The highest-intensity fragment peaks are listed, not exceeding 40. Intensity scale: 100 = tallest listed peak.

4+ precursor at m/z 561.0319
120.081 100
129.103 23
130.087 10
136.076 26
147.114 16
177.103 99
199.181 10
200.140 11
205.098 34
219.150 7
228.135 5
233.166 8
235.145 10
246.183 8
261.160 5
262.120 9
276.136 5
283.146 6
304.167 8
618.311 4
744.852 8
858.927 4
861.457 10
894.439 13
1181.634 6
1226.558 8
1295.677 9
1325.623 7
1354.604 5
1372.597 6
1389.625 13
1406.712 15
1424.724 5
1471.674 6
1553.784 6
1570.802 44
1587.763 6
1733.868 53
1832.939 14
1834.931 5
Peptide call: GFGFVYFQNHDAADK[Carbamidomethyl]AAVVK
Assignment confidence: speculative
Alternative assignments: GFGFVYFQNH[Carbamidomethyl]DAADKAAVVK (speculative)
Precursor neutral mass: 2240.098 Da
Labelled peaks (first sequence): 120.08 [Imm-F], 129.10 [y1-H2O+], 130.09 [y1-NH3+], 136.08 [Imm-Y], 147.11 [y1+], 177.10 [a2+], 205.10 [b2+], 246.18 [y2+], 262.12 [b3+], 276.14 [internal FQ], 304.17 [internal GFV], 858.93 [y15-NH3++], 1181.63 [y11+], 1295.68 [y12+], 1406.71 [y13-NH3+], 1553.78 [y14-NH3+], 1570.80 [y14+], 1733.87 [y15+], 1832.94 [y16+]

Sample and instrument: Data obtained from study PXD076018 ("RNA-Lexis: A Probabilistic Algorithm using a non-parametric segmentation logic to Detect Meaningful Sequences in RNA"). The biological source of the sample is Homo sapiens. Digestion protease: trypsin. For these measurements the instrument was Orbitrap Exploris 480. Peaks come from MaxQuant's processed lists, in which most multiply charged fragments are given as 1+.